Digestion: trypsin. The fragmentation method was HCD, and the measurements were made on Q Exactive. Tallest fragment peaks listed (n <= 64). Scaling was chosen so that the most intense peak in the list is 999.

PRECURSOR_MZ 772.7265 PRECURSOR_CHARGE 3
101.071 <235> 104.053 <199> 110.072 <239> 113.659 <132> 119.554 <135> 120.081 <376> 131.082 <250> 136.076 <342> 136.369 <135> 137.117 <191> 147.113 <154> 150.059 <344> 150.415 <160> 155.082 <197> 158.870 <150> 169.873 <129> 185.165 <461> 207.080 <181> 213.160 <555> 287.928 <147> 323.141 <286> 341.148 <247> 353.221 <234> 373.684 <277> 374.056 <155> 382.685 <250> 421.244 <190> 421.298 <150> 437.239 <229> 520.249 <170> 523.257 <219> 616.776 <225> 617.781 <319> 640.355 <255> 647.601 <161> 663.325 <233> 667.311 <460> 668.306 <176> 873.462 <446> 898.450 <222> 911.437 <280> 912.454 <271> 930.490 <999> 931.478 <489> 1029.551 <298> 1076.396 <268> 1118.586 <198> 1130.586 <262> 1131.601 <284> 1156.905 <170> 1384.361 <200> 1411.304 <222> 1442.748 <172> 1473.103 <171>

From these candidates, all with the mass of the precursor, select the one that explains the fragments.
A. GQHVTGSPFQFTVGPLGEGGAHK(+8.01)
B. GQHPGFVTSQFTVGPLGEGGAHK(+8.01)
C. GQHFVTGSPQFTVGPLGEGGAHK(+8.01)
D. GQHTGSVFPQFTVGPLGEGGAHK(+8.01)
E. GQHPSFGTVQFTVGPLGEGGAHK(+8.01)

Candidate A.

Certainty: 0.99
Peak assignments: 101.07 Q immonium | 110.07 H immonium | 120.08 F immonium | 137.12 y1-H2O | 323.14 b3 | 373.68 b8-H2O^2+ | 382.69 b8^2+ | 437.24 y9^2+ | 520.25 b10^2+ | 523.26 b5 | 663.33 y7 | 667.31 b7 | 873.46 y9 | 911.44 b9 | 930.49 y10 | 1029.55 y11 | 1130.59 y12